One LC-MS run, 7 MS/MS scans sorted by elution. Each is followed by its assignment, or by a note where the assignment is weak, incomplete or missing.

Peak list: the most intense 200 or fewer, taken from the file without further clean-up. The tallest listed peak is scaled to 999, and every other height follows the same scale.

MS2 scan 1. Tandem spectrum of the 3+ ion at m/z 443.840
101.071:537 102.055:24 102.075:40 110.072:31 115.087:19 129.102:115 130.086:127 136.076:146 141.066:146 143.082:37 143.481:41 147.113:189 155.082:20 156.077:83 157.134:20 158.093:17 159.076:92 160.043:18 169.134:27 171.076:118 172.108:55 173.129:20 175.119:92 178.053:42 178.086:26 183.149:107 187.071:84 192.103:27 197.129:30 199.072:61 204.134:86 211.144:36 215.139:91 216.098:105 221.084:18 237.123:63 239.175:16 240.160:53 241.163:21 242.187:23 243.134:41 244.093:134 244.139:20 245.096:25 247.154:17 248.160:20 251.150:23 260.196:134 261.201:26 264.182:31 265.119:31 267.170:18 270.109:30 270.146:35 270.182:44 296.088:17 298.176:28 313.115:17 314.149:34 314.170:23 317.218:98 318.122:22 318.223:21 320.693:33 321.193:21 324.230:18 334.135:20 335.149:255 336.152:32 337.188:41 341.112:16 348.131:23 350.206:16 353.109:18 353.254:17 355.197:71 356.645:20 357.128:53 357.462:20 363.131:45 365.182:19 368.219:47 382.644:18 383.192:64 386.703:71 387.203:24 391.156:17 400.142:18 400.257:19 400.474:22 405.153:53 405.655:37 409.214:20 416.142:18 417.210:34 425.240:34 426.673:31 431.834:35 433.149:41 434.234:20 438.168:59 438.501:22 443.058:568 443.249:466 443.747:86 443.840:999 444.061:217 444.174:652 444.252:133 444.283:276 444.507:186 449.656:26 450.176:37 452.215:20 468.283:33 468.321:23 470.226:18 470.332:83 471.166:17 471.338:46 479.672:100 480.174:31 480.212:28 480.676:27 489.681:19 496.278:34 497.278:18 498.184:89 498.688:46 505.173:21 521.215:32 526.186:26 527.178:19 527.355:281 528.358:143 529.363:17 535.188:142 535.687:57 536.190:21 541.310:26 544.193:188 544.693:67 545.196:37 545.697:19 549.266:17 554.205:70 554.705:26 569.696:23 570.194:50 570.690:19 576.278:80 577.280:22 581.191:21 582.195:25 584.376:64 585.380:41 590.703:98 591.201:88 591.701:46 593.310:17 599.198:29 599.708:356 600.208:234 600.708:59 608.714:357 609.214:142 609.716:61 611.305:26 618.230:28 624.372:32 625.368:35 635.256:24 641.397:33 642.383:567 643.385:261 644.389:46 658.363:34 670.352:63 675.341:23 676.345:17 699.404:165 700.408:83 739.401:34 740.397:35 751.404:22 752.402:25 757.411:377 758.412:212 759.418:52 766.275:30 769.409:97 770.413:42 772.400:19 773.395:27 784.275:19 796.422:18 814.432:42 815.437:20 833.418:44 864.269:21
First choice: IEEGVENADC[Carbamidomethyl]R with a calcium ion in place of two protons (+37.947 Da); the site is not settled [90%]
Source protein: Zinc finger protein sdc-3 (sdc-3, P34706) | Protein positions: 1768-1778
Peak annotations:
y1 175.12
y2 335.15
y3 450.18
y4 521.22
y5 635.26
y8++ 479.67
y9++ 544.19
y9+++ 363.13
y10++ 608.71
b2 243.13
y1-NH3 158.09
y2-NH3 318.12
y3-NH3 433.15
y5-NH3 618.23
y9-H2O++ 535.19
y10-H2O++ 599.71
a2 215.14
prec-NH3+++ 438.17
prec+++ 443.84
imm E 102.06
y2 13C 336.15
prec-NH3+++ 13C 438.50
prec+++ 13C 444.17
prec+++ 13C2 444.51
y8++ 13C 480.17
y8++ 13C2 480.68
y9-H2O++ 13C 535.69
y9-H2O++ 13C2 536.19
y9++ 13C 544.69
y9++ 13C2 545.20
y9++ 13C3 545.70
y10-H2O++ 13C 600.21
y10-H2O++ 13C2 600.71
y10++ 13C 609.21
y10++ 13C2 609.72

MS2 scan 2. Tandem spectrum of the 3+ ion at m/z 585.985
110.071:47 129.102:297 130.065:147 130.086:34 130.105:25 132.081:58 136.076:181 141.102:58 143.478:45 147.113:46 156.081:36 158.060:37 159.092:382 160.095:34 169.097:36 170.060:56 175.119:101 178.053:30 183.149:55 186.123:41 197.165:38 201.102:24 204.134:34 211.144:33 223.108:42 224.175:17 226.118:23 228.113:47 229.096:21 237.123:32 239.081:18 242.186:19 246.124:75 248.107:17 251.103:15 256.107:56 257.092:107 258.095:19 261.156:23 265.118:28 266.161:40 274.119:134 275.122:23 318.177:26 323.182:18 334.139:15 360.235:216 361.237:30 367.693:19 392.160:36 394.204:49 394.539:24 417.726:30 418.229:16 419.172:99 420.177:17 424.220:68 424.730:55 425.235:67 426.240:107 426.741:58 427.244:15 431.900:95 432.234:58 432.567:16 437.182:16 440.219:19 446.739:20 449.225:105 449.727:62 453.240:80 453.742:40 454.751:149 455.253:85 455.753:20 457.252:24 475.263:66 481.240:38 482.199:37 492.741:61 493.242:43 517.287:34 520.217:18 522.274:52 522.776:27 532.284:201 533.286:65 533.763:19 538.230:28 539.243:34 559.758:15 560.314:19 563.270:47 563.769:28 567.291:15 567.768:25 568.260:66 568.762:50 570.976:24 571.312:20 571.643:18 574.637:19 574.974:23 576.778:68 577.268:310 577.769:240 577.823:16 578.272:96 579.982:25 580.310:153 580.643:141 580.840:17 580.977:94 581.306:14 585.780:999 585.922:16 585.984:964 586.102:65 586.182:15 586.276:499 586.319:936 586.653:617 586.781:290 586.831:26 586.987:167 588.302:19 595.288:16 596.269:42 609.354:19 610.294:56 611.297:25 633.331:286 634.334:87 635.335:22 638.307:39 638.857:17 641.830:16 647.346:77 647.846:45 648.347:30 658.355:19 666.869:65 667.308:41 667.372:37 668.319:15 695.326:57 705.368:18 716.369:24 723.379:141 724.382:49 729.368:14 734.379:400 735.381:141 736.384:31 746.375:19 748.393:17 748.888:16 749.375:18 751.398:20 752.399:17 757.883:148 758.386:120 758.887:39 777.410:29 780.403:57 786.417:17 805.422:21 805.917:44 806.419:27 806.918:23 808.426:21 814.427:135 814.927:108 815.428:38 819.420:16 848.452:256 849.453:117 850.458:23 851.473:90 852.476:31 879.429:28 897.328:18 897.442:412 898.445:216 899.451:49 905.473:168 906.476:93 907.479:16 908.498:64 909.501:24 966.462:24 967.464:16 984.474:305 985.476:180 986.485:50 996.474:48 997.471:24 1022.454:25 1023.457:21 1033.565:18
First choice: KLSQEHKPLVD[Carbamidomethyl]YNK [40%]; or KLSQEHK[Carbamidomethyl]PLVDYNK [25%]; or another sequence or form [35%]
Too few site-determining ions to place the modification firmly.
Peak annotations (first sequence):
y1 147.11
y2 261.16
y3 424.22
y4 596.27
y6 808.43
y7 905.47
y7++ 453.24
y8 1033.57
y8++ 517.29
y12++ 757.88
y13++ 814.43
b2 242.19
b6 723.38
b7 851.47
b7++ 426.24
b10++ 580.84
b11++ 666.87
b12++ 748.39
b13++ 805.42
y1-H2O 129.10
y1-NH3 130.09
y10-NH3++ 641.83
y12-NH3++ 749.38
y13-NH3++ 805.92
b2-H2O 224.18
b6-H2O 705.37
b7-NH3++ 417.73
b11-NH3++ 658.36
prec-H2O+++ 579.98
prec-NH3+++ 580.31
prec+++ 585.98
int SQEH 482.20
imm H 110.07
imm Y 136.08
y1-H2O 13C 130.11
b7-NH3++ 13C 418.23
b7++ 13C 426.74
b7++ 13C2 427.24
y7++ 13C 453.74
prec-NH3+++ 13C 580.64
prec-NH3+++ 13C2 580.98
prec-NH3+++ 13C3 581.31
b11++ 13C 667.37
b6 13C 724.38
y12++ 13C 758.39
y12++ 13C2 758.89
y13-NH3++ 13C 806.42
y13-NH3++ 13C2 806.92
y13++ 13C 814.93
y13++ 13C2 815.43
b7 13C 852.48
y7 13C 906.48
y7 13C2 907.48

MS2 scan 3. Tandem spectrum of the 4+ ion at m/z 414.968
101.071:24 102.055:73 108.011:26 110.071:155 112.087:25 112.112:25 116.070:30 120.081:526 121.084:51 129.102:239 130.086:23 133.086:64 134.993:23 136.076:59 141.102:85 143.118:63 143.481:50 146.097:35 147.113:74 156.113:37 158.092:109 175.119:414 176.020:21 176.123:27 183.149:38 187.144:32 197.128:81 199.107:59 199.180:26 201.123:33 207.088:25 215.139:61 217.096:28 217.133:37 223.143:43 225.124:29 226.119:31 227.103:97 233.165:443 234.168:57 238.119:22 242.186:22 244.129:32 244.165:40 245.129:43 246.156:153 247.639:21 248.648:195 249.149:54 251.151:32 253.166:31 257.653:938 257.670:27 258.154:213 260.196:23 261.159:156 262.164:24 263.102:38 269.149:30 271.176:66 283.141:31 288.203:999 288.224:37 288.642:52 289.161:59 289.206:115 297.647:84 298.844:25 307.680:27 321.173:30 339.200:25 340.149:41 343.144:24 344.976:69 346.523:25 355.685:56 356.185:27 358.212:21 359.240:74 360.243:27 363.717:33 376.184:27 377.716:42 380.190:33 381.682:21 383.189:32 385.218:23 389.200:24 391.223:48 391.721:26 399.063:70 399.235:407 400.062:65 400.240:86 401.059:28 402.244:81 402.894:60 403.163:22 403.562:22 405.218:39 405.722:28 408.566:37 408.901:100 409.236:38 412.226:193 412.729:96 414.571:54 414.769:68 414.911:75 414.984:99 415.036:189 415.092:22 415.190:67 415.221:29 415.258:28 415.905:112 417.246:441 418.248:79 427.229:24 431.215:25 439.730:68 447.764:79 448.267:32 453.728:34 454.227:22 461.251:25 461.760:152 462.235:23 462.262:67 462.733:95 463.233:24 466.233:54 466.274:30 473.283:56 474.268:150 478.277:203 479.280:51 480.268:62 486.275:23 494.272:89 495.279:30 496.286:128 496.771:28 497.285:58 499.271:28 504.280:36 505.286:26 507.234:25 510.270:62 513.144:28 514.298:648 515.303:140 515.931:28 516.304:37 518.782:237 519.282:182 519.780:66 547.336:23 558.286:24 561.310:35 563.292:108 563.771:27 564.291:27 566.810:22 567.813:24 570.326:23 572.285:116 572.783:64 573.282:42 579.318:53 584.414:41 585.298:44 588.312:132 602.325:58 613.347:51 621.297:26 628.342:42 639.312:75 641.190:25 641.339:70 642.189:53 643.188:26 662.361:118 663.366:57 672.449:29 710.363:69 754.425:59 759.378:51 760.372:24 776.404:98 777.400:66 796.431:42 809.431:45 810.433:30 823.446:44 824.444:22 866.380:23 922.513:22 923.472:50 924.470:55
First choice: no peptide assigned

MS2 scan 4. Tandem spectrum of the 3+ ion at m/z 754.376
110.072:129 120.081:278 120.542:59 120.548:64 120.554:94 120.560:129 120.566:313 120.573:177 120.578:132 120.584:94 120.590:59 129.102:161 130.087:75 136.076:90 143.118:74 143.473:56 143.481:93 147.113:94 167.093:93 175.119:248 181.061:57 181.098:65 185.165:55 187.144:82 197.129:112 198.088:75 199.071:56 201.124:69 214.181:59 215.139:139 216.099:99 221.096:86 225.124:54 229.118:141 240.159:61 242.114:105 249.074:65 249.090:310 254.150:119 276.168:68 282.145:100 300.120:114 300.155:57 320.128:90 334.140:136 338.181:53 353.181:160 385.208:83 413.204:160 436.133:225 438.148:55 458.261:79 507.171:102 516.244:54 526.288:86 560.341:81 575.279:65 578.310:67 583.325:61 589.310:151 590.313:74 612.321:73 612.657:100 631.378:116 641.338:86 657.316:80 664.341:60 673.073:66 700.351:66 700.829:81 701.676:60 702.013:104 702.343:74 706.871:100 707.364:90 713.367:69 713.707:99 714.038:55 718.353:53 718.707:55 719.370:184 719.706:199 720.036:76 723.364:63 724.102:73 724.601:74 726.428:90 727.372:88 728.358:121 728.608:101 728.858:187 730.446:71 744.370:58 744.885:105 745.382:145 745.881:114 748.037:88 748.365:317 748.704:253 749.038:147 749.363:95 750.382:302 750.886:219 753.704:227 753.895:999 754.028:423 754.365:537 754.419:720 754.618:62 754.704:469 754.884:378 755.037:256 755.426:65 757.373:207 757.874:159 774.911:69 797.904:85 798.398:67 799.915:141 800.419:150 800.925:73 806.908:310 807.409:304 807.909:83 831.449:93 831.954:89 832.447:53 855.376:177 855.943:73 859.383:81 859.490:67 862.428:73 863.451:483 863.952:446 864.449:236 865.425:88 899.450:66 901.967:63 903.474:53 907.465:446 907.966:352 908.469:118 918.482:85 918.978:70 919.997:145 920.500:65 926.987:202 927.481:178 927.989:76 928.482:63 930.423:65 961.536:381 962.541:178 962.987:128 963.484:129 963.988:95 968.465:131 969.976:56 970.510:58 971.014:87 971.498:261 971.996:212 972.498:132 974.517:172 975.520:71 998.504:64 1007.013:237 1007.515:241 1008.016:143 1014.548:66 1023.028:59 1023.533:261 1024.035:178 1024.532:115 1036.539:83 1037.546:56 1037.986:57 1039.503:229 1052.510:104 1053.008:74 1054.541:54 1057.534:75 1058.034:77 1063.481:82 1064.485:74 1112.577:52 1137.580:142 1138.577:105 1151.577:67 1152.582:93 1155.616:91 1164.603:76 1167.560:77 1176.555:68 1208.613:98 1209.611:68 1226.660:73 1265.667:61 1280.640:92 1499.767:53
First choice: M[Oxidation]TAQSQVSWAH[Carbamidomethyl]PEYIKRR [35%]; or another sequence or form [65%]
Peak annotations:
y1 175.12
y7 961.54
y8 1155.62
y8++ 578.31
y9 1226.66
y10++ 706.87
y11 1499.77
y11++ 750.38
y12++ 799.92
y14++ 907.47
y15++ 971.50
y16++ 1007.01
y17++ 1057.53
b2 249.09
b3 320.13
y15-NH3++ 962.99
y16-NH3++ 998.50
a2 221.10
prec-H2O+++ 748.37
imm H 110.07
imm Y 136.08
prec-H2O+++ 13C 748.70
prec-H2O+++ 13C2 749.04
y11++ 13C 750.89
y12++ 13C 800.42
y12++ 13C2 800.93
y14++ 13C 907.97
y14++ 13C2 908.47
y7 13C 962.54
y15-NH3++ 13C 963.48
y15-NH3++ 13C2 963.99
y15++ 13C 972.00
y15++ 13C2 972.50
y16++ 13C 1007.52
y16++ 13C2 1008.02
y17++ 13C 1058.03

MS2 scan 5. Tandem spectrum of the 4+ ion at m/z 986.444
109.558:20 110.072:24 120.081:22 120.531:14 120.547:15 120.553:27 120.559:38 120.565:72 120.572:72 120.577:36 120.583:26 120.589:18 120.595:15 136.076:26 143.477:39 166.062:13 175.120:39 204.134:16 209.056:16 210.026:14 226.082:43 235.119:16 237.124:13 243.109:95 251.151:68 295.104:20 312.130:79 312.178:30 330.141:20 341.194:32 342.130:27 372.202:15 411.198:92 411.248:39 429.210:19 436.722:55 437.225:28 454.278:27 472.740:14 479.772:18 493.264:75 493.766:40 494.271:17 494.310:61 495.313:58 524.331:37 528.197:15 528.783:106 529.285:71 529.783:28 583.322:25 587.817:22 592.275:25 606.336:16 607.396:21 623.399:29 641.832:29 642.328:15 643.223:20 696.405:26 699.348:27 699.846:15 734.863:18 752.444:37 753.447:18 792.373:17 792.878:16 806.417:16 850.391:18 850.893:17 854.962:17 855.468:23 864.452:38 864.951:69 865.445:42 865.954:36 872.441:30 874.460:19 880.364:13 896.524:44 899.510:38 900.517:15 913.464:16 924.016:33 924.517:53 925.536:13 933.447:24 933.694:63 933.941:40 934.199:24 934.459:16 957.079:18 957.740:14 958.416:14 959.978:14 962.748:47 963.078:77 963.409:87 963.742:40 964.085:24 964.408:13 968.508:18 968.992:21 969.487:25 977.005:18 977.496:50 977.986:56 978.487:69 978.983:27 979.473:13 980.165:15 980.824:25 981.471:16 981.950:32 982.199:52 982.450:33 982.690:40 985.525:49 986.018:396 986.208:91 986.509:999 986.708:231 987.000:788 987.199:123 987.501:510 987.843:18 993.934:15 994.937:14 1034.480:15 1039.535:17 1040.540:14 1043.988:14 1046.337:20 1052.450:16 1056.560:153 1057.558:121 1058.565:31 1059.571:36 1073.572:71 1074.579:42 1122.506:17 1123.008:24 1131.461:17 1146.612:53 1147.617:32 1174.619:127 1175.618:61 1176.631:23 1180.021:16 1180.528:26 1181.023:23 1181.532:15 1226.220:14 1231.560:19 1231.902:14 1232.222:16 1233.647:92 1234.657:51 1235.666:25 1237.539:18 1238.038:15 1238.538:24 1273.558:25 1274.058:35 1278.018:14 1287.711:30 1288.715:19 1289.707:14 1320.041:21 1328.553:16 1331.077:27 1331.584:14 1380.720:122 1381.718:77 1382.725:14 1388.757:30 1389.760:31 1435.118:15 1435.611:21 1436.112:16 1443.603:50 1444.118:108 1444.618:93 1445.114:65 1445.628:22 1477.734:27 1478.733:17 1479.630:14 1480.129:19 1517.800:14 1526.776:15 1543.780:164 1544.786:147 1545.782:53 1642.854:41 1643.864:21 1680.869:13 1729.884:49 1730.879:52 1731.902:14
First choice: LHQNLHELAPEDADDC[Carbamidomethyl]QDC[Carbamidomethyl]YETLTSSFEVIVHR picked at isotope +1 [80%]; or another sequence or form [20%]
Peak annotations:
y1 175.12
y2 312.18
y3 411.25
y4 524.33
y5 623.40
y6 752.44
y7 899.51
y9 1073.57
y10 1174.62
y10++ 587.82
y11 1287.71
y12 1388.76
y13 1517.80
y14 1680.87
y18++ 1122.51
y19++ 1180.02
y20++ 1237.54
y24++ 1443.60
y24+++ 962.75
b2 251.15
b5 606.34
b6++ 372.20
b7 872.44
b7++ 436.72
b8++ 493.26
b9 1056.56
b9++ 528.78
b11++ 641.83
b12++ 699.35
b13++ 734.86
b14++ 792.37
b17++ 993.93
b19++ 1131.46
b24++ 1435.12
b24+++ 957.08
b8-NH3 968.51
b9-NH3 1039.54
prec-NH3++++ 981.95
int PED 342.13
int PEDAD 528.20
int PEDADD 643.22
imm H 110.07
imm F 120.08
imm Y 136.08
b7++ 13C 437.23
b8++ 13C 493.77
b8++ 13C2 494.27
b9++ 13C 529.29
b9++ 13C2 529.78
b11++ 13C 642.33
b12++ 13C 699.85
y6 13C 753.45
b14++ 13C 792.88
y7 13C 900.52
y24+++ 13C 963.08
y24+++ 13C2 963.41
y24+++ 13C3 963.74
prec-NH3++++ 13C 982.20
prec-NH3++++ 13C2 982.45
b9-NH3 13C 1040.54
b9 13C 1057.56
b9 13C2 1058.57
b9 13C3 1059.57
y9 13C 1074.58
y18++ 13C 1123.01
y10 13C 1175.62
y10 13C2 1176.63
y19++ 13C 1180.53
y19++ 13C2 1181.02
y19++ 13C3 1181.53
y20++ 13C 1238.04
y20++ 13C2 1238.54
y11 13C 1288.72
y11 13C2 1289.71
y12 13C 1389.76
b24++ 13C 1435.61
b24++ 13C2 1436.11

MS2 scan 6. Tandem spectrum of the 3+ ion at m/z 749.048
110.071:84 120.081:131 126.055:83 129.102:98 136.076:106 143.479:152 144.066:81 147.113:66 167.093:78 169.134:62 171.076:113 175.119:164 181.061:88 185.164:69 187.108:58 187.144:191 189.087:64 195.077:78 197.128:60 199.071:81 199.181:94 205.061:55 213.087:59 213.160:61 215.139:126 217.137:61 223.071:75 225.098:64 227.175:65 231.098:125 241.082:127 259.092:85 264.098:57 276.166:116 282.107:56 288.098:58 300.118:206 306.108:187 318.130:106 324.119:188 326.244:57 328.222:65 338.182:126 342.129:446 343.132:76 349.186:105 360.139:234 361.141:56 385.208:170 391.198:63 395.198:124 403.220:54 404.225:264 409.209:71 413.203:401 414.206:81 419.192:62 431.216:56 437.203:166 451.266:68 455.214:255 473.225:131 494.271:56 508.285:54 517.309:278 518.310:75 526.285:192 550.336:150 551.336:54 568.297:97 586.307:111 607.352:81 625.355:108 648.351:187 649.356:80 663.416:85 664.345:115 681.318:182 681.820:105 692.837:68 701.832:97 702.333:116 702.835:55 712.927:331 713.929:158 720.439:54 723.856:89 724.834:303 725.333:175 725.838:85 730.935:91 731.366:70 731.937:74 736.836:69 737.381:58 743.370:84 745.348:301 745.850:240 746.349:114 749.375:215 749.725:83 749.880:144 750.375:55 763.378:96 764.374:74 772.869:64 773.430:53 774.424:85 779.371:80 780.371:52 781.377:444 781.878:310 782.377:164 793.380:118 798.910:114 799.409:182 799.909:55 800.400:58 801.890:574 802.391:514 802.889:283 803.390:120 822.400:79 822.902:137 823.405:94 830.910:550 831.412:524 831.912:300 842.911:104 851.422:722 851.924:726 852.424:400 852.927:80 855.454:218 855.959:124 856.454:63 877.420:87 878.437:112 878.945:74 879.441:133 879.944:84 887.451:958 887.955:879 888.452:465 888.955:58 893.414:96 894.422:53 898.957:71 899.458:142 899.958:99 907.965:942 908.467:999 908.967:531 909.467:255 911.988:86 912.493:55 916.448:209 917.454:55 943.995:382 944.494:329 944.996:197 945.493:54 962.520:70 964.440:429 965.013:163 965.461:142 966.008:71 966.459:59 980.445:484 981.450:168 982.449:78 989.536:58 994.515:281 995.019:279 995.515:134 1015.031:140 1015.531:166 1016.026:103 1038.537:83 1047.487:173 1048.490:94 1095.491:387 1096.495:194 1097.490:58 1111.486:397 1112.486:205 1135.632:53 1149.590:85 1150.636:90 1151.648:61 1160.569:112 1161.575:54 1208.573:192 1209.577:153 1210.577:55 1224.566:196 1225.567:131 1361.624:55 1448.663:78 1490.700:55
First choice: ESTILVLSH[Carbamidomethyl]LMSNDMIQTR [90%]
Source protein: Condensin complex subunit 1 (dpy-28, Q9U2M1) | Protein positions: 1218-1236 | Residues the ladder does not order: E1-S2, M11-S12
Peak annotations:
y1 175.12
y2 276.17
y3 404.23
y4 517.31
y5 648.35
y6 763.38
y7 877.42
y9 1095.49
y10 1208.57
y11++ 701.83
y12++ 745.35
y13++ 801.89
y14++ 851.42
y15++ 907.97
y17++ 1015.03
b3 318.13
b4 431.22
y12-NH3++ 736.84
y13-NH3++ 793.38
y14-NH3++ 842.91
y15-H2O++ 898.96
y15-NH3++ 899.46
b2-H2O 199.07
b3-H2O 300.12
b4-H2O 413.20
b5-H2O 526.29
b6-H2O 625.36
a2 189.09
a4 403.22
prec-NH3+++ 743.37
int ILV 326.24
int TIL 328.22
int VLSH[Carbamidomethyl] 494.27
int LSH[Carbamidomethyl]L 508.29
imm H 110.07
b4-H2O 13C 414.21
y4 13C 518.31
y5 13C 649.36
y11++ 13C 702.33
y11++ 13C2 702.84
y12++ 13C 745.85
y12++ 13C2 746.35
y13++ 13C 802.39
y13++ 13C2 802.89
y13++ 13C3 803.39
y14++ 13C 851.92
y14++ 13C2 852.42
y14++ 13C3 852.93
y15-NH3++ 13C 899.96
y15++ 13C 908.47
y15++ 13C2 908.97
y15++ 13C3 909.47
y17++ 13C 1015.53
y17++ 13C2 1016.03
y9 13C 1096.50
y9 13C2 1097.49
y10 13C 1209.58
y10 13C2 1210.58

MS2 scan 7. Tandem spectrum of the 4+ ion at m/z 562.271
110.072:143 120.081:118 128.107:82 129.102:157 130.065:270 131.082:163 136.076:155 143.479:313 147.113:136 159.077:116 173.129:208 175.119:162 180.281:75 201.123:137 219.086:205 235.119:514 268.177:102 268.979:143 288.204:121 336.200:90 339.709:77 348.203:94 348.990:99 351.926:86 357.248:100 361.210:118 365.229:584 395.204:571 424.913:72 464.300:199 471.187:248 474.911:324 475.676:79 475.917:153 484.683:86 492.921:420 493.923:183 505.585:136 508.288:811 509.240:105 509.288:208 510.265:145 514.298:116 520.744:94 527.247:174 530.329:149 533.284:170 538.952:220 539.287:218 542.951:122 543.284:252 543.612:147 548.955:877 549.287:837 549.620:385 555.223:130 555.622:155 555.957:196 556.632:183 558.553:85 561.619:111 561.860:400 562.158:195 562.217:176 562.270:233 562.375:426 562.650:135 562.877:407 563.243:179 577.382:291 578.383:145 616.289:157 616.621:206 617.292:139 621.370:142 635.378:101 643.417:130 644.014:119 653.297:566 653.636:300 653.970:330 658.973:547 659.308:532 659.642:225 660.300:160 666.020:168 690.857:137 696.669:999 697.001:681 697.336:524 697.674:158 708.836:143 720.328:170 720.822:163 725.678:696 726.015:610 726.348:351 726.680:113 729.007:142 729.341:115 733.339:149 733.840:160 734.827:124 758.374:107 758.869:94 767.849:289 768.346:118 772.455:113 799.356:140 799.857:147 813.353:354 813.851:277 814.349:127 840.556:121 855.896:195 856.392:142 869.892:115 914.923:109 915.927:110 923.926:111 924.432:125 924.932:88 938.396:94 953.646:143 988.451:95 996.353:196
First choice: ASIQEMAVVLEGAQC[Carbamidomethyl]IIGYR with a calcium ion in place of two protons (+37.947 Da) (unlocalised) [40%]; or another sequence or form [60%]
Peak annotations:
y1 175.12
y3 395.20
y4 508.29
y5 621.37
y12++ 708.84
y13++ 758.37
y16++ 923.93
b2 159.08
b6 660.30
y16-H2O++ 914.92
a2 131.08
prec++++ 562.27
imm Y 136.08
y4 13C 509.29
y13++ 13C 758.87
y16++ 13C 924.43
y16++ 13C2 924.93

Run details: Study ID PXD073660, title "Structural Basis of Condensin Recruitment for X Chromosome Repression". Biological source: Caenorhabditis elegans. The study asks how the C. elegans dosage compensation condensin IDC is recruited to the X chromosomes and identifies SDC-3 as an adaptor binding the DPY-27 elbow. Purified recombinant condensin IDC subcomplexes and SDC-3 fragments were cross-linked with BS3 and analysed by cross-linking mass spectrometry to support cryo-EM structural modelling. The enzyme used for digestion was trypsin. Mass spectrometer used: Orbitrap Ascend.